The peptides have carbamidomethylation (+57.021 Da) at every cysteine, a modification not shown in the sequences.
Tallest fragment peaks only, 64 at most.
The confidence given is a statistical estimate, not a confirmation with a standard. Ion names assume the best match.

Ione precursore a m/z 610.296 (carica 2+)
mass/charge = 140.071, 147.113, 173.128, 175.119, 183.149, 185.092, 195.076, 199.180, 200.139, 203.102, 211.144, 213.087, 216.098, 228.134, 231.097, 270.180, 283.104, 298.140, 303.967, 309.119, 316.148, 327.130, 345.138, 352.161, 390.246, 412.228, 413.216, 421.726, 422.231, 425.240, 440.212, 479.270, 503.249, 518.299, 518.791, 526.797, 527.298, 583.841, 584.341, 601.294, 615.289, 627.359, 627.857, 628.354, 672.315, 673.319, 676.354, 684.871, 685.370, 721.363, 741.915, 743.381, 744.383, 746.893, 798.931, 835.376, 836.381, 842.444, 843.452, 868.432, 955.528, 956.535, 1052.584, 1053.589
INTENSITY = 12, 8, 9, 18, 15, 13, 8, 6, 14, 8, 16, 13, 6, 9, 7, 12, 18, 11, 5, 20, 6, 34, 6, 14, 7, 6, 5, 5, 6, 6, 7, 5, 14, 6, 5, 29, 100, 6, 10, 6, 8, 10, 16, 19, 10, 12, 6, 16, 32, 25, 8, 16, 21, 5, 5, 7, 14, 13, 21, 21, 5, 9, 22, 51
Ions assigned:
175.119  y1
721.363  y6
868.432  y7
503.249  y8++
352.161  b3
601.294  p-H2O++
Peptide: VDHFGFNIDR (fairly high)
Elemental formula: C55H78N16O16
Calculated monoisotopic mass: 1218.5782 Da
Intensity explained: 11%
Cleavages seen: 4 of 9
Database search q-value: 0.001
From protein: Lysosomal Pro-X carboxypeptidase (PRCP, Q2TA14)
Location: 59-68
Taxon: Bos taurus
Residues the ladder does not order: V1-D2, G5-D9
Apparently also in the isolation window: ETNLDSLPLVDTHSKR/3 at m/z 608.99, with b2 231.097, b3 345.138, y3 390.246, y5 628.354, y6 743.381, y7 842.444, y8 955.528, y9 1052.584

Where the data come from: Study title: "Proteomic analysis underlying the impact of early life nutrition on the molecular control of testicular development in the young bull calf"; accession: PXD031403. In terms of species, the sample is from Bos taurus. Experimental condition: material: testes parenchyma. Protein digestion was performed with trypsin. MS instrument: Q Exactive | fragmentation: HCD.